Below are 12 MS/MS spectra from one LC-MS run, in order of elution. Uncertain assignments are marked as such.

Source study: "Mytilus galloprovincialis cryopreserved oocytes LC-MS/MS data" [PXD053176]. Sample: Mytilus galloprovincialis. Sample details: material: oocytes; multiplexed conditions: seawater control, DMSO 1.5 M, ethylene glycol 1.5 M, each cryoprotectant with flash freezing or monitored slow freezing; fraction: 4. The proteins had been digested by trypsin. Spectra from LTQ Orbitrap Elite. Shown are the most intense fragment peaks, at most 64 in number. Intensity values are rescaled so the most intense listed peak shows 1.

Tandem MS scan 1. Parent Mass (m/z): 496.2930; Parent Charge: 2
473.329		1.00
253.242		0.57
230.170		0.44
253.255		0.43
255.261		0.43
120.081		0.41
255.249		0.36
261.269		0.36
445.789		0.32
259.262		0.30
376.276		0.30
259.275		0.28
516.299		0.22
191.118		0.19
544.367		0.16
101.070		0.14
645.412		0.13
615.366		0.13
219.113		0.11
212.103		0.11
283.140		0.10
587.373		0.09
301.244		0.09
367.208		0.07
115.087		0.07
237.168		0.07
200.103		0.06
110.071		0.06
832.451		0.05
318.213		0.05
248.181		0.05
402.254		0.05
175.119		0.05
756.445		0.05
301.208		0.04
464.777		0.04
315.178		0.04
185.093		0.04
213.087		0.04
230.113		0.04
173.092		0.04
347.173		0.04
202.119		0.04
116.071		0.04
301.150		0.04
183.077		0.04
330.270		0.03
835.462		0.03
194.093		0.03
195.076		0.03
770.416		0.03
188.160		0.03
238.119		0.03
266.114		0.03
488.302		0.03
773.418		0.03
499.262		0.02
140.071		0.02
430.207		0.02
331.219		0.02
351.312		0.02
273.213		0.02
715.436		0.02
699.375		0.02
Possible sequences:
* FAQTAPK(+229.16) | confident, 98%
Chemical formula: C43[13C]4H75N10[15N]O12 | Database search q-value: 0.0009 | Precursor neutral mass: 990.571 Da
Matched peaks: 101.07 -> Q immonium, 120.08 -> F immonium, 191.12 -> a2+, 219.11 -> b2+, 230.17 -> cleaved tag, 283.14 -> int. AQT-H2O, 301.15 -> int. AQT, 347.17 -> b3+, 376.28 -> y1+, 430.21 -> b4-H2O+, 473.33 -> y2+, 544.37 -> y3+, 645.41 -> y4+, 756.45 -> y5-NH3+

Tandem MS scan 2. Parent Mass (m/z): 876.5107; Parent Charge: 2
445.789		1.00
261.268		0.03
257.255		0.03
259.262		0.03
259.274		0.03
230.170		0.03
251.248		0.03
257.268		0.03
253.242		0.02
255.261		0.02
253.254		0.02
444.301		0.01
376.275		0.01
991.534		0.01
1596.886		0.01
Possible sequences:
* (+229.16)-SSK(+229.16)N(+0.98)DSNAIK(+229.16) | doubtful, 30%
* (+229.16)-SSK(+229.16)NDSN(+0.98)AIK(+229.16) | doubtful, 20%
Precursor neutral mass: 1751.007 Da
Matched peaks, assuming the first: 230.17 -> cleaved tag, 376.28 -> y1+, 991.53 -> b5+

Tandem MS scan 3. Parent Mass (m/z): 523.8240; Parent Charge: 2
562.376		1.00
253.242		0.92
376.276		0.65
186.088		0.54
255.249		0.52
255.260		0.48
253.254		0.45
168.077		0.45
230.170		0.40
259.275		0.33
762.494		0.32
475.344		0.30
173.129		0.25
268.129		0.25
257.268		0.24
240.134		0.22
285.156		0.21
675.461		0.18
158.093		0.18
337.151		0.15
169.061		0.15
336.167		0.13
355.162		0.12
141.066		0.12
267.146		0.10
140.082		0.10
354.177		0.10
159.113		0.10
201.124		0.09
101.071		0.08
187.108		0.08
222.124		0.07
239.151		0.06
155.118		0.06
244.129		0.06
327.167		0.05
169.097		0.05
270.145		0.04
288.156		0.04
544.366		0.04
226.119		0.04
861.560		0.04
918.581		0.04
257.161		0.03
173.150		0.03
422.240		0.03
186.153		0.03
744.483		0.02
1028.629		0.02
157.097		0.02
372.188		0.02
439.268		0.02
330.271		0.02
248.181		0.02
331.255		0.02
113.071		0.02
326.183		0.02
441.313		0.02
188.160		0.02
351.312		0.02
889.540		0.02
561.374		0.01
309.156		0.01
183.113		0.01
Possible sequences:
* QGVSISVK(+229.16) | confident, 99%
Chemical formula: C43[13C]4H84N11[15N]O14 | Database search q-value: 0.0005 | Precursor neutral mass: 1045.633 Da
Matched peaks: 101.07 -> a1+, 157.10 -> int. GV, 158.09 -> a2+, 159.11 -> int. VS-CO, 168.08 -> b2-H2O+, 169.06 -> b2-NH3+, 169.10 -> int. VS-H2O, 173.13 -> int. SI-CO, 183.11 -> int. SI-H2O, 186.09 -> b2+, 187.11 -> int. VS, 201.12 -> int. SI, 226.12 -> int. GVS-H2O, 230.17 -> cleaved tag, 244.13 -> int. GVS, 257.16 -> a3+, 267.15 -> b3-H2O+, 268.13 -> b3-NH3+, 270.15 -> int. SIS-H2O, 285.16 -> b3+, 288.16 -> int. SIS, 354.18 -> b4-H2O+, 355.16 -> b4-NH3+, 372.19 -> b4+, 376.28 -> y1+, 475.34 -> y2+, 544.37 -> y3-H2O+, 562.38 -> y3+, 675.46 -> y4+, 744.48 -> y5-H2O+, 762.49 -> y5+, 861.56 -> y6+, 918.58 -> y7+

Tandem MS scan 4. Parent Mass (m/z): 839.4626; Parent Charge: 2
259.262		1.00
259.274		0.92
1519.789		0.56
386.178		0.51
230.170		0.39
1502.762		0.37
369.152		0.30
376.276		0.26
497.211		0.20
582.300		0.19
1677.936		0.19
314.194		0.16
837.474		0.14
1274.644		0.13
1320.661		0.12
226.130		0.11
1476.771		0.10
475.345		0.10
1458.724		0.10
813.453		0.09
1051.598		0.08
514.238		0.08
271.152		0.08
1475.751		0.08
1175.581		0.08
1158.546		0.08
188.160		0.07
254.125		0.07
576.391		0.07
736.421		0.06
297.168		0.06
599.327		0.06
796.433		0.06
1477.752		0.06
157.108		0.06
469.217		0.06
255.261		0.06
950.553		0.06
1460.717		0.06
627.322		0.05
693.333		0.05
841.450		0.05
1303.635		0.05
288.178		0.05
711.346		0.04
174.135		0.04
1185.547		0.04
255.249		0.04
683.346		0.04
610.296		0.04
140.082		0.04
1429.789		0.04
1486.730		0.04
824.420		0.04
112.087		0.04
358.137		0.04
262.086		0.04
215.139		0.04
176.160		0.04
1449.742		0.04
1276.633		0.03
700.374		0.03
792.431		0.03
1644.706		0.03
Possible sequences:
* RNDQITLTC(+57.02)TVK(+229.16) | confident, 99%
Chemical formula: C67[13C]4H125N20[15N]O23S | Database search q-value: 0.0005 | Precursor neutral mass: 1676.911 Da
Matched peaks: 112.09 -> R-NH3 immonium, 230.17 -> cleaved tag, 254.13 -> b2-NH3+, 271.15 -> b2+, 358.14 -> int. NDQ, 369.15 -> b3-NH3+, 376.28 -> y1+, 386.18 -> b3+, 475.35 -> y2+, 497.21 -> b4-NH3+, 514.24 -> b4+, 576.39 -> y3+, 599.33 -> a5+, 610.30 -> b5-NH3+, 627.32 -> b5+, 711.35 -> b6-NH3+, 736.42 -> y4+, 813.45 -> a7+, 824.42 -> b7-NH3+, 837.47 -> y5+, 841.45 -> b7+, 950.55 -> y6+, 1051.60 -> y7+

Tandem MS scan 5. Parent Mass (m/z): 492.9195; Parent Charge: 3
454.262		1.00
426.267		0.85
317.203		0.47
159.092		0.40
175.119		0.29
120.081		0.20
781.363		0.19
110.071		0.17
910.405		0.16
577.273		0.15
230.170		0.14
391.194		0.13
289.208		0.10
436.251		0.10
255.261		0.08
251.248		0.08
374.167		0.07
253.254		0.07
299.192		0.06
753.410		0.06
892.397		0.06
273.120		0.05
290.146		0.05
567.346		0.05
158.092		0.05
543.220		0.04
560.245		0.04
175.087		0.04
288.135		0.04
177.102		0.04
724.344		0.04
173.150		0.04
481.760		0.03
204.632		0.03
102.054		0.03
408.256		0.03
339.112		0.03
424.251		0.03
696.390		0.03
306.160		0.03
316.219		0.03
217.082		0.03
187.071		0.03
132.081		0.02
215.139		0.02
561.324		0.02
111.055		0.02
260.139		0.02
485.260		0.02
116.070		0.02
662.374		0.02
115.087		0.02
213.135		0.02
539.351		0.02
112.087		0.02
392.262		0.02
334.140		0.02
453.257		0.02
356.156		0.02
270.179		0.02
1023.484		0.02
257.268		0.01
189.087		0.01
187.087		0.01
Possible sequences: unknown
Precursor neutral mass: 1475.737 Da

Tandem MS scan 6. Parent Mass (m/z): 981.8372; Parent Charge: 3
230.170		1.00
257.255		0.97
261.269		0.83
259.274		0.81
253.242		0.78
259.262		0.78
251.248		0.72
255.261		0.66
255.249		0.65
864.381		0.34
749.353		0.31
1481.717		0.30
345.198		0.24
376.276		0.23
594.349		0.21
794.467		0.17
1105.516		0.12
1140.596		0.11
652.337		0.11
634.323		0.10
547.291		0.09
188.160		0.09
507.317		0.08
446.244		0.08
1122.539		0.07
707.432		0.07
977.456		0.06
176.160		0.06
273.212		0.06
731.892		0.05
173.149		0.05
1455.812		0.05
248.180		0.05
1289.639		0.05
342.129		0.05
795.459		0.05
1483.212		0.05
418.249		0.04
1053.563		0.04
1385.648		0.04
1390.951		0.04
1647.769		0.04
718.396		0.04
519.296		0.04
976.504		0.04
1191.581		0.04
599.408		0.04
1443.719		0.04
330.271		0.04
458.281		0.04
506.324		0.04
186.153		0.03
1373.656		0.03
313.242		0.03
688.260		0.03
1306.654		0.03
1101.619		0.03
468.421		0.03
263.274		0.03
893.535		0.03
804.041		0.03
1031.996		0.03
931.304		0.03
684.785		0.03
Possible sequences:
* (+229.16)-DTTSN(+0.98)DIQK(+229.16)PEDSC(+57.02)VSLSMK(+229.16) | confident, 99%
Chemical formula: C114[13C]12H210N27[15N]3O45S2 | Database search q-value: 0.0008 | Precursor neutral mass: 2942.490 Da
Matched peaks: 230.17 -> cleaved tag, 342.13 -> int. PED, 345.20 -> b1+, 376.28 -> y1+, 418.25 -> a2+, 446.24 -> b2+, 507.32 -> y2+, 519.30 -> a3+, 547.29 -> b3+, 594.35 -> y3+, 599.41 -> int. IQK(+229.16), 634.32 -> b4+, 688.26 -> int. PEDSC(+57.02)V, 707.43 -> y4+, 731.89 -> b9++, 749.35 -> b5+, 794.47 -> y5+, 864.38 -> b6+, 893.54 -> y6+, 977.46 -> b7+, 1053.56 -> y7+, 1105.52 -> b8+, 1140.60 -> y8+, 1481.72 -> y11+

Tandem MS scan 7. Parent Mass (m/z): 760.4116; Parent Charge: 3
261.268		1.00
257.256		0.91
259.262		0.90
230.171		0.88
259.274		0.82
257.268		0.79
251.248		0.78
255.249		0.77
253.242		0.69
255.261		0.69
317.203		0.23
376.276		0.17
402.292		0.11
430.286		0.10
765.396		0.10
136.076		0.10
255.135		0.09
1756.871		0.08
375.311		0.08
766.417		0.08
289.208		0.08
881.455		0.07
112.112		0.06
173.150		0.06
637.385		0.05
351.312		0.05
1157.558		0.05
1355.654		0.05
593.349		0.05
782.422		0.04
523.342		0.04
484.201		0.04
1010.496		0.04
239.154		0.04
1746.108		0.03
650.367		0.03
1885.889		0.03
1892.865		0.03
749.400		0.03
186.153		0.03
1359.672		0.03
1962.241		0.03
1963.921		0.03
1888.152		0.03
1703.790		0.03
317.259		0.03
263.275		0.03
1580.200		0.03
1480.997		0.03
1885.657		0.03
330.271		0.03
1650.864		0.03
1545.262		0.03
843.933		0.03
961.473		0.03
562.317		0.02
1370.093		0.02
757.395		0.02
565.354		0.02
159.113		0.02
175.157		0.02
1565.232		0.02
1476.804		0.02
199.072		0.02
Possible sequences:
* (+229.16)-SIYGN(+0.98)K(+229.16)FEDENFK(+229.16) | fairly confident, 90%
Chemical formula: C96[13C]12H162N19[15N]3O31 | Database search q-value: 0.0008 | Precursor neutral mass: 2278.213 Da
Matched peaks: 136.08 -> Y immonium, 230.17 -> cleaved tag, 289.21 -> a1+, 317.20 -> b1+, 376.28 -> y1+, 402.29 -> a2+, 430.29 -> b2+, 523.34 -> y2+, 565.35 -> a3+, 593.35 -> b3+, 637.39 -> y3+, 650.37 -> b4+, 749.40 -> y4-NH3+, 757.40 -> b9++, 765.40 -> b5+, 766.42 -> y4+, 843.93 -> y10++, 881.46 -> y5+, 1010.50 -> y6+, 1157.56 -> y7+, 1756.87 -> b11+

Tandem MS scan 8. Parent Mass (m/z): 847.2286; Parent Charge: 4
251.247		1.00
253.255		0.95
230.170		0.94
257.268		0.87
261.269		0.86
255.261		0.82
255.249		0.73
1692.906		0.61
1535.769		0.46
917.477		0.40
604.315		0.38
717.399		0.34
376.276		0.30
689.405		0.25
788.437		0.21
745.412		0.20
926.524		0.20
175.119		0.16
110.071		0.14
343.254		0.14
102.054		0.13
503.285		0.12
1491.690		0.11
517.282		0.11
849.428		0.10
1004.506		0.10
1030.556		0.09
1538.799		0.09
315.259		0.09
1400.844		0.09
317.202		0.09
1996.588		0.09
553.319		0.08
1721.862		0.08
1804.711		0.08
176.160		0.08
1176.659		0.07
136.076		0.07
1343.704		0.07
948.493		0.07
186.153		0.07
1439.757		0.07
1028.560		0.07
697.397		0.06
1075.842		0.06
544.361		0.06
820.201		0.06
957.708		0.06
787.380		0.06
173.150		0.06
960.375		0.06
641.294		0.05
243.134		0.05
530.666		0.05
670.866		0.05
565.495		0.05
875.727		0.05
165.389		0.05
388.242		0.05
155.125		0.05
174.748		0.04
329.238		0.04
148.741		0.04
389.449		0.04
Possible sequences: no confident match
Precursor neutral mass: 3384.885 Da

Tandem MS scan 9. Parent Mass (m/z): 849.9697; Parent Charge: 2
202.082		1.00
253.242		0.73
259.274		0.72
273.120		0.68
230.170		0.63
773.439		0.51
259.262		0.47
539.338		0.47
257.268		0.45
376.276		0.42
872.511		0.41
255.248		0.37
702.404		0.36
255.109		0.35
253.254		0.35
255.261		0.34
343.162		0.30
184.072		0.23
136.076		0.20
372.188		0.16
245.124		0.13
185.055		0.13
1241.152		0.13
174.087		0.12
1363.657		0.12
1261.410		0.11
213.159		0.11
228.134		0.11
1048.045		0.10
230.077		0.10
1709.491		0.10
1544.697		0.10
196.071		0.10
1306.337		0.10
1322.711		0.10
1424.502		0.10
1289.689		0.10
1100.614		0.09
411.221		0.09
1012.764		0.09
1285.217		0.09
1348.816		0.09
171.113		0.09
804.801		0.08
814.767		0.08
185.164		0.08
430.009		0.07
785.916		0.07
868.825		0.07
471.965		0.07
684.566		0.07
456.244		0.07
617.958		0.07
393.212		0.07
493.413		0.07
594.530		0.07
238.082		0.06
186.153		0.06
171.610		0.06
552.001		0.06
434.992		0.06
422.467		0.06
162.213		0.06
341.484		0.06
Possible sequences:
* NSAVLNDIVAYYK(+229.16) | confident, 99%
Chemical formula: C75[13C]4H124N17[15N]O23 | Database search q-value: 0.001 | Precursor neutral mass: 1697.925 Da
Matched peaks: 136.08 -> Y immonium, 171.11 -> int. AV, 174.09 -> a2+, 184.07 -> b2-H2O+, 185.06 -> b2-NH3+, 185.16 -> int. VL-CO, 202.08 -> b2+, 213.16 -> int. VL, 228.13 -> int. LN, 230.08 -> int. ND, 230.17 -> cleaved tag, 245.12 -> a3+, 255.11 -> b3-H2O+, 273.12 -> b3+, 343.16 -> int. LND, 372.19 -> b4+, 376.28 -> y1+, 456.24 -> int. LNDI, 539.34 -> y2+, 702.40 -> y3+, 773.44 -> y4+, 872.51 -> y5+, 1100.61 -> y7+

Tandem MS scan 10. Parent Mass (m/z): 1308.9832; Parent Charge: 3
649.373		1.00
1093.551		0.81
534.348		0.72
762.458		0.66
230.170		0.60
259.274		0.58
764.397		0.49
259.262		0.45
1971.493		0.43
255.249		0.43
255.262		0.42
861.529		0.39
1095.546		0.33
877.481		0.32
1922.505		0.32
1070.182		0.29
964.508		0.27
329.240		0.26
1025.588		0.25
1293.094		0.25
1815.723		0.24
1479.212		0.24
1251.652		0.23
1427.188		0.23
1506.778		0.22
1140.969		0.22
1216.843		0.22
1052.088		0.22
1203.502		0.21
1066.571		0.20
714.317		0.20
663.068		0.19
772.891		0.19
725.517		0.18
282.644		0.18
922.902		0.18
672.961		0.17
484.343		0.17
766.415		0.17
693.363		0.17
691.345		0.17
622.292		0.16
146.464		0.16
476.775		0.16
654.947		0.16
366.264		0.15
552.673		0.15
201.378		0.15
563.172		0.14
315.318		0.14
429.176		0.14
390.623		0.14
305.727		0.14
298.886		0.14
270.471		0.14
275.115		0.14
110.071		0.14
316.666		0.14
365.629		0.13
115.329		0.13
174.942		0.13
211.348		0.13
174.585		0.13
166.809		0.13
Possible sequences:
* (+229.16)-VGC(+57.02)FALSEPGN(+0.98)GSDAGAASTTAVLQGDHYVLN(+0.98)GTK(+229.16) | tentative, 50%
Precursor neutral mass: 3923.928 Da
Matched peaks: 110.07 -> H immonium, 230.17 -> cleaved tag, 329.24 -> b1+, 534.35 -> y3+, 649.37 -> y4+, 693.36 -> b4+, 762.46 -> y5+, 764.40 -> b5+, 861.53 -> y6+, 877.48 -> b6+, 964.51 -> b7+, 1093.55 -> b8+

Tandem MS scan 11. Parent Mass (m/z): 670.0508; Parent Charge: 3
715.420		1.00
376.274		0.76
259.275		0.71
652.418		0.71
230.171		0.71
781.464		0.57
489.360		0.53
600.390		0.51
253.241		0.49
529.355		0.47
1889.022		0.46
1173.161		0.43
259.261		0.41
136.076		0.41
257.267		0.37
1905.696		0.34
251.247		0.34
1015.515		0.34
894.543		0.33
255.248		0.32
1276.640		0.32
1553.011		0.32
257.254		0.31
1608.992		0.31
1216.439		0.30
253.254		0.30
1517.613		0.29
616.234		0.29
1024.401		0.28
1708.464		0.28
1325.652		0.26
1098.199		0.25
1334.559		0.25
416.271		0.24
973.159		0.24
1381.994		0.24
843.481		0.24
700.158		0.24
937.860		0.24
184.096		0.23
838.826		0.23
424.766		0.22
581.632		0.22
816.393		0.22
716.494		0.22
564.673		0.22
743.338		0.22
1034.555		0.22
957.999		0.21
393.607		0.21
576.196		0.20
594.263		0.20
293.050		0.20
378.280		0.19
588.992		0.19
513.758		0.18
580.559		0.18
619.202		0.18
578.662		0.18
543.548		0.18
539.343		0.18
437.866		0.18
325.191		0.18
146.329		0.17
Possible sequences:
* (+229.16)-VSLADQN(+0.98)GVIEYLK(+229.16) | fairly confident, 90%
Chemical formula: C85[13C]8H152N18[15N]2O28 | Precursor neutral mass: 2007.131 Da
Matched peaks: 136.08 -> Y immonium, 230.17 -> cleaved tag, 376.27 -> y1+, 416.27 -> b2+, 489.36 -> y2+, 529.36 -> b3+, 600.39 -> b4+, 652.42 -> y3+, 715.42 -> b5+, 781.46 -> y4+, 843.48 -> b6+, 894.54 -> y5+, 1015.52 -> b8+

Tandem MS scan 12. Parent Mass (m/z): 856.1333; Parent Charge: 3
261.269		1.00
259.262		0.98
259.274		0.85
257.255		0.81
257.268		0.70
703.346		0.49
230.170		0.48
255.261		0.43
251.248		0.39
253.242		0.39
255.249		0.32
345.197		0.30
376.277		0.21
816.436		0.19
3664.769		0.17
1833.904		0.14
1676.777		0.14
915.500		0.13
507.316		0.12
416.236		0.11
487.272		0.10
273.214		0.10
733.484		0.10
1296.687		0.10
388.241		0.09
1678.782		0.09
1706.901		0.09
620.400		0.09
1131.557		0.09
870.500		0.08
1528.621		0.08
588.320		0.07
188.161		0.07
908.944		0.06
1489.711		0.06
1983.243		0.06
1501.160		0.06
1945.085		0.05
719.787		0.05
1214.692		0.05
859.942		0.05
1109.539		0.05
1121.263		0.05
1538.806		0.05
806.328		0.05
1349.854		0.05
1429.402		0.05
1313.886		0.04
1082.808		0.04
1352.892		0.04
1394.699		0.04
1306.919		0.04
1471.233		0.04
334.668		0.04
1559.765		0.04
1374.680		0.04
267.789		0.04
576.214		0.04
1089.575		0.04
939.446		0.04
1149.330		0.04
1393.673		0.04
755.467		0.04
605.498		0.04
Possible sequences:
* (+229.16)-DAATDLVIQNPLTDDIIMK(+229.16) and a sodium ion in place of a proton (+21.982 Da), position not fixed by the fragments | fairly confident, 90%
Precursor neutral mass: 2565.378 Da
Matched peaks: 230.17 -> cleaved tag, 345.20 -> b1+, 376.28 -> y1+, 388.24 -> a2+, 416.24 -> b2+, 487.27 -> b3+, 507.32 -> y2+, 588.32 -> b4+, 620.40 -> y3+, 703.35 -> b5+, 733.48 -> y4+, 816.44 -> b6+, 915.50 -> b7+, 1538.81 -> y11+, 1833.90 -> b15+